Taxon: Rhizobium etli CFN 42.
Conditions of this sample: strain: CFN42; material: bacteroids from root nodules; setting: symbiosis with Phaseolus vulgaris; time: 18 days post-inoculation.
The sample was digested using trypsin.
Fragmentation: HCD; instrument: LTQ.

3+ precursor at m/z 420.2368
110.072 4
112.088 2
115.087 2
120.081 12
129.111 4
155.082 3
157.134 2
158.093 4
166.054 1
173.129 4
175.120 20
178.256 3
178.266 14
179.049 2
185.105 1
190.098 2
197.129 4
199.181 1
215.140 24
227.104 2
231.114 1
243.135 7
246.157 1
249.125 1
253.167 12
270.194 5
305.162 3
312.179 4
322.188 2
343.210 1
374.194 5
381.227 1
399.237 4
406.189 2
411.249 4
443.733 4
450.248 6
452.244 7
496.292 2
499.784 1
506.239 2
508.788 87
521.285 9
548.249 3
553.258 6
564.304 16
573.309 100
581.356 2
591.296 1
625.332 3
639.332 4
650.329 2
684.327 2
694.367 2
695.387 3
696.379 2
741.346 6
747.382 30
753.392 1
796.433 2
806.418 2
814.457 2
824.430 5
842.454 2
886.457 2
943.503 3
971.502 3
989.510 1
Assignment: IEIRPEAGAFR
Match confidence: confident, 99%
Modified residues: none; Elemental formula: C56H91N17O16; Precursor error: +4.4 ppm; Matched intensity: 73%; Protein: Hypothetical conserved protein (RHE_CH01396, Q2KAD7); Position in protein: 56-66; Organism: Rhizobium etli; Residues whose order the peaks leave open: G8-A9
Assigned peaks: {"y1 +R": 175.120, "y2 +F": 322.188, "y4 +GA": 450.248, "y5 +A": 521.285, "y6 +E": 650.329, "y7 +P": 747.382, "y7++": 374.194, "y8++ +R": 452.244, "y9++ +I": 508.788, "y10++ +E": 573.309, "b2 +IE": 243.135, "y1-NH3": 158.093, "y2-NH3": 305.162, "y8-NH3": 886.457, "y8-NH3++": 443.733, "y9-H2O++": 499.784, "y10-H2O++": 564.304, "a2": 215.140, "internal PE": 227.104, "internal IR": 270.194, "internal EIR-H2O": 381.227, "internal EIR": 399.237, "internal EIRP": 496.292, "imm(R-NH3)": 112.088, "imm(F)": 120.081}